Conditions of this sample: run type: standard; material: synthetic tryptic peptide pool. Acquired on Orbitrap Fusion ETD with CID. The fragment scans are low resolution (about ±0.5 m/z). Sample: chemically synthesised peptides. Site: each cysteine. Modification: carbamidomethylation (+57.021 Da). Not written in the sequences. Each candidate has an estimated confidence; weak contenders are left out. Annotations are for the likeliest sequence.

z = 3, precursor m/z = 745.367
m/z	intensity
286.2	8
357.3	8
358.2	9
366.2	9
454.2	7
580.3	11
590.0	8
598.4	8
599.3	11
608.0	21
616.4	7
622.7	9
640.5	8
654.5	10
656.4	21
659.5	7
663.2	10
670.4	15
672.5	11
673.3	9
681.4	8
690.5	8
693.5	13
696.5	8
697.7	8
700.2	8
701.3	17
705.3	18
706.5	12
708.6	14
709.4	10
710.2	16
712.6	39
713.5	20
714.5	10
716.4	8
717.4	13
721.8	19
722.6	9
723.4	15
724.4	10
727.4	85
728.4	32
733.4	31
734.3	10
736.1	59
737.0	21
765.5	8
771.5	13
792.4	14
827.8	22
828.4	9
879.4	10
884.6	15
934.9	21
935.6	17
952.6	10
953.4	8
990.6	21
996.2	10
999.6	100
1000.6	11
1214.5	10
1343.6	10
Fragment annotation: [(366.2, "b(3)"), (580.3, "b(5)"), (608.0, "y(11)++"), (672.5, "y(12)++"), (693.5, "b(6)"), (705.3, "y(6)"), (712.6, "y(19)+++"), (721.8, "y(13)++ or b(13)++"), (765.5, "b(14)++"), (771.5, "y(14)++"), (792.4, "y(7) or b(7)"), (827.8, "y(15)++"), (879.4, "y(8)"), (884.6, "y(16)++"), (934.9, "y(17)++"), (999.6, "y(18)++"), (1214.5, "y(11)"), (1343.6, "y(12)")]
Likeliest peptide: VHETLLVVEPTHSSPEGSCR - 0.99
Formula: C94H152N28O33S | Calculated mass: 2233.0797 Da | Share of listed intensity explained: 35% | Precursor neutral mass: 2233.079 Da | Cleavage: one end was not made by the enzyme | Stretches of unproven order: P10-H12, P15-R20